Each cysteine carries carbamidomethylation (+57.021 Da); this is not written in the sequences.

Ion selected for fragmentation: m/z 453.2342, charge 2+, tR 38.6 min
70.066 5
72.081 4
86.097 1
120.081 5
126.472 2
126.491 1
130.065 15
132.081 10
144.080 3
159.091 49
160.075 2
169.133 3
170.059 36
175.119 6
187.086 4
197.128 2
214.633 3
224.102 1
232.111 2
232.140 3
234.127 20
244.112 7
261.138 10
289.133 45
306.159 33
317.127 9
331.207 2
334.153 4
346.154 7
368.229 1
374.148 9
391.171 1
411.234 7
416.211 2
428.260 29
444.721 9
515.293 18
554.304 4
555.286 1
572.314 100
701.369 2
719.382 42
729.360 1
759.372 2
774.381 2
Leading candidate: WFGSPVGR, 99%
Mods: none
Elemental formula: C43H60N12O10
Precursor mass error: -1.9 ppm
Bonds covered: 7 of 7
Taxon: Sordaria macrospora
Measured neutral mass: 904.454 Da
Order not shown by the fragments: none
Annotated peaks:
- 70.066: imm. P
- 72.081: imm. V
- 120.081: imm. F
- 159.091: imm. W
- 169.133: int. PV-CO
- 175.119: y(1)+
- 197.128: int. PV
- 214.633: y(4)++
- 232.140: y(2)+
- 306.159: a(2)+
- 331.207: y(3)+
- 334.153: b(2)+
- 391.171: b(3)+
- 411.234: y(4)-NH3+
- 428.260: y(4)+
- 444.721: parent-NH3++
- 515.293: y(5)+
- 554.304: y(6)-H2O+
- 555.286: y(6)-NH3+
- 572.314: y(6)+
- 701.369: y(7)-H2O+
- 719.382: y(7)+

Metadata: Sample organism: Sordaria macrospora. Experimental condition: strain: R19027 (wild type); genotype: wild type; genome: PRJNA391581; material: mycelium; time: 7 days; medium: BMM liquid medium; method: trypsin digestion, pH 8. Enzyme: trypsin.